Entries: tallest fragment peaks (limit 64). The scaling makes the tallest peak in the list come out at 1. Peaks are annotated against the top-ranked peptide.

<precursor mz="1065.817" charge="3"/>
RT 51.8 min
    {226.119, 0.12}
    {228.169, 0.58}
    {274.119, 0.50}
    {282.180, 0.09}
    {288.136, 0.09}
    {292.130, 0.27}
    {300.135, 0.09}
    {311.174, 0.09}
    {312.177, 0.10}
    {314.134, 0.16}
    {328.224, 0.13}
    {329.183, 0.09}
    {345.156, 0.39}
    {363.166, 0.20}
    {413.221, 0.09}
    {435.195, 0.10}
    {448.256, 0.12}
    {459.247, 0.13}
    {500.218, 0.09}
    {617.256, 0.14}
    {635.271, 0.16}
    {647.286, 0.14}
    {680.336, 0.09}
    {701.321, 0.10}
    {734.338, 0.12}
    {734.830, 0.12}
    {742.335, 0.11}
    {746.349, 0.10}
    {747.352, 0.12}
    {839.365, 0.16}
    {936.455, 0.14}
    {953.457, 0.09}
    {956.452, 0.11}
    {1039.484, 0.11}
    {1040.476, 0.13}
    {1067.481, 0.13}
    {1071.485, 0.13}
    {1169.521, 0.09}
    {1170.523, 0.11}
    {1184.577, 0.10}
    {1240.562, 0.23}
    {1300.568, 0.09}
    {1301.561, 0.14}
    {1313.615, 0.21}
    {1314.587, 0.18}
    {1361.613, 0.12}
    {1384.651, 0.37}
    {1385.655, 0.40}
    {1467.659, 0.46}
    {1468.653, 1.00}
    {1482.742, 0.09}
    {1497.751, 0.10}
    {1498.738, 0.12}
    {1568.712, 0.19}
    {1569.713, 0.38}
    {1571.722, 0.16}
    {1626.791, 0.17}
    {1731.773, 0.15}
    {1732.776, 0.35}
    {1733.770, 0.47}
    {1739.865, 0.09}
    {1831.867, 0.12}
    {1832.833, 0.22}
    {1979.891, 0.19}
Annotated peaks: b3-18 274.119; b3 292.130; y2 312.177; int. PDT 314.134; int. SALG 329.183; b4-18 345.156; b4 363.166; y3 459.247; int. PDTW 500.218; int. PDTWF 647.286; b8-18 701.321; y12^2+ 734.338; int. PDTWFV 746.349; y6 839.365; y8 1039.484; y12 1467.659; y13 1568.712; y27^2+ 1569.713; y14 1731.773
Matches:
1. GFSALGDAPDTWFVYTPAMESLC(cam)GYFHR (highly likely, 90%)
PTMs: carbamidomethylation on C23 | Monoisotopic mass: 3194.4266 Da | Cleavages seen: 10 of 27 | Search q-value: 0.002 | Organism: Equus caballus | Measured neutral mass: 3194.429 Da | Order taken from the database: F2-S3, L5-V14, P17-E20, S21-L22, C23-Y25, H27-R28
Probable co-eluting peptide: TAFDEAIAELDTLSEESYK [z=2] - b6 635.271; y9 1071.485; y10 1184.577; y11 1313.615; y12 1384.651

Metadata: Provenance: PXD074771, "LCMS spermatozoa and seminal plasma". Origin (species): Equus caballus. Recorded for this sample: material: seminal plasma. Proteins were digested with trypsin. Fragmentation: HCD; instrument: Q Exactive HF.